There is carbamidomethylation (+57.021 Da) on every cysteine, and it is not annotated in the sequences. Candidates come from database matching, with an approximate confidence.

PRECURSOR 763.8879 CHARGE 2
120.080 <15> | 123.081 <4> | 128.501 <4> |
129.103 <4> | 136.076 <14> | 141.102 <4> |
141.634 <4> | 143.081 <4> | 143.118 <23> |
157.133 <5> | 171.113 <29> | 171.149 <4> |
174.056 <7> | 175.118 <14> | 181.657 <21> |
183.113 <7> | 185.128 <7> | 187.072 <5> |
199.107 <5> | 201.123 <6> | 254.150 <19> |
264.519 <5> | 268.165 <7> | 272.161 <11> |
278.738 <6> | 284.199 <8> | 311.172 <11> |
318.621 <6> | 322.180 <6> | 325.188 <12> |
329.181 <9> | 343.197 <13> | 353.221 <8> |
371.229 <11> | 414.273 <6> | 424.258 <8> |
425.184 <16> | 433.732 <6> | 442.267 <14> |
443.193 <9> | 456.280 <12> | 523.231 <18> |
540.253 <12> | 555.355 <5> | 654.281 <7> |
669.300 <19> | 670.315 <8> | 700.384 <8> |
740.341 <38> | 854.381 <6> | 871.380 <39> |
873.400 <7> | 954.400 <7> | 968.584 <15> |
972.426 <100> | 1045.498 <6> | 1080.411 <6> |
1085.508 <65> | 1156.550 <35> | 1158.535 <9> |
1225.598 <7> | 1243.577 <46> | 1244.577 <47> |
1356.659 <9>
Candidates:
#1 VALSALTMAEW(+31.99)FR (90%)
Mods: dioxidation on W11 | Elemental formula: C69H107N17O20S | Error: +0.9 ppm | Source protein: ATP synthase subunit beta (atpD, P9WPU5) | Organism: Mycobacterium tuberculosis
Fragment ions: 120.080 -> Imm-F, 143.118 -> a2, 157.133 -> internal AL-CO, 171.113 -> b2, 175.118 -> y1, 183.113 -> internal LS-H2O, 185.128 -> internal AL, 201.123 -> internal LS, 254.150 -> internal ALS-H2O, 272.161 -> internal ALS, 284.199 -> b3, 343.197 -> internal ALSA, 353.221 -> b4-H2O, 371.229 -> b4, 414.273 -> a5, 424.258 -> b5-H2O, 442.267 -> b5, 523.231 -> y3-NH3, 540.253 -> y3, 555.355 -> b6, 669.300 -> y4, 670.315 -> y11-NH3²⁺, 740.341 -> y5, 871.380 -> y6, 972.426 -> y7, 1085.508 -> y8, 1156.550 -> y9, 1243.577 -> y10, 1244.577 -> y10 isotope, 1356.659 -> y11

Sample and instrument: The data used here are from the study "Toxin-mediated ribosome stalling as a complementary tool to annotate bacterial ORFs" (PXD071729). Source species: Mycobacterium tuberculosis H37Rv. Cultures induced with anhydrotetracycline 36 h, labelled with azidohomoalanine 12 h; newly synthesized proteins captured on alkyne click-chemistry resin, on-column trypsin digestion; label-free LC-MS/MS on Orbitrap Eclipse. The peptides come from proteins digested with trypsin. The instrument used was Orbitrap Eclipse.